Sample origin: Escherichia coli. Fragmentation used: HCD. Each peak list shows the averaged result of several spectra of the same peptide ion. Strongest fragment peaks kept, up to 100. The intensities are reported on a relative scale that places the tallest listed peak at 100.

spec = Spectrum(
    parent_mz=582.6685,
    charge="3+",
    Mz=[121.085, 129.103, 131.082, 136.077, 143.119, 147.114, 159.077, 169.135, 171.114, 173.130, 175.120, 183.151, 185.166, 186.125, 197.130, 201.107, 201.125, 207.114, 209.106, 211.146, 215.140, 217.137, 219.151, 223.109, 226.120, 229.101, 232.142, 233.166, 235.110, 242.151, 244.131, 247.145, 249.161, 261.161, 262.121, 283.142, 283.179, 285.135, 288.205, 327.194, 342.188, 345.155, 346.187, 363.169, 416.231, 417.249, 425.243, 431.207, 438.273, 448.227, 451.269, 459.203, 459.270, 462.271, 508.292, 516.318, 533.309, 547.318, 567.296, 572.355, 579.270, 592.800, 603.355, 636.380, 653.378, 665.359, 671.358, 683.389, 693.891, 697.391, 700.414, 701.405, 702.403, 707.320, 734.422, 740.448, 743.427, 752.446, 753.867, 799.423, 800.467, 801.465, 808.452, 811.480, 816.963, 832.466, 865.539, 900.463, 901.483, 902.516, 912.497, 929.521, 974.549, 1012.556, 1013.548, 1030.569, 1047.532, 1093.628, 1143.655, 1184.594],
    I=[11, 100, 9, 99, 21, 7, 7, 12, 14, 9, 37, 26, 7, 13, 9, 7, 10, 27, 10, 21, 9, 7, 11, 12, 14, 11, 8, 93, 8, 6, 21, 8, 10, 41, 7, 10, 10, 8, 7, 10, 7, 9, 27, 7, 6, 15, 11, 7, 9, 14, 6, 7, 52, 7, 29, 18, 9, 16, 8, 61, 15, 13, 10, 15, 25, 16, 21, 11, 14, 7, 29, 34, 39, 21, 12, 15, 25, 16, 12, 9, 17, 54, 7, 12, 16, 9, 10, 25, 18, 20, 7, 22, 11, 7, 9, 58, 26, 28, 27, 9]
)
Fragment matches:
| m/z | ion |
|---|---|
| 175.120 | y1+ +R |
| 232.142 | y2+ +G |
| 346.187 | y3+ +N |
| 459.270 | y4+ +I |
| 572.355 | y5+ +L |
| 700.414 | y6+ +Q |
| 801.465 | y7+ +T |
| 929.521 | y8+ +Q |
| 1030.569 | y9+ +T |
| 1143.655 | y10+ +I |
| 636.380 | y11++ +K |
| 693.891 | y12++ +D |
| 743.427 | y13++ +V |
| 816.963 | y14++ +F |
| 261.161 | b2+ +IF |
| 603.355 | b5+ +VDK |
| 683.389 | y6-NH3+ |
| 912.497 | y8-NH3+ |
| 1012.556 | y9-H2O+ |
| 1013.548 | y9-NH3+ |
| 734.422 | y13-H2O++ |
| 808.452 | y14-NH3++ |
| 800.467 | b7-NH3+ |
| 233.166 | a2+ |
Interpretation: IFVDKITQTQLINGR (high, 99%)
Theoretical neutral mass: 1744.9836 Da | Matched intensity: 36% | Backbone bonds with an ion: 14 of 14 | Stretches of unproven order: none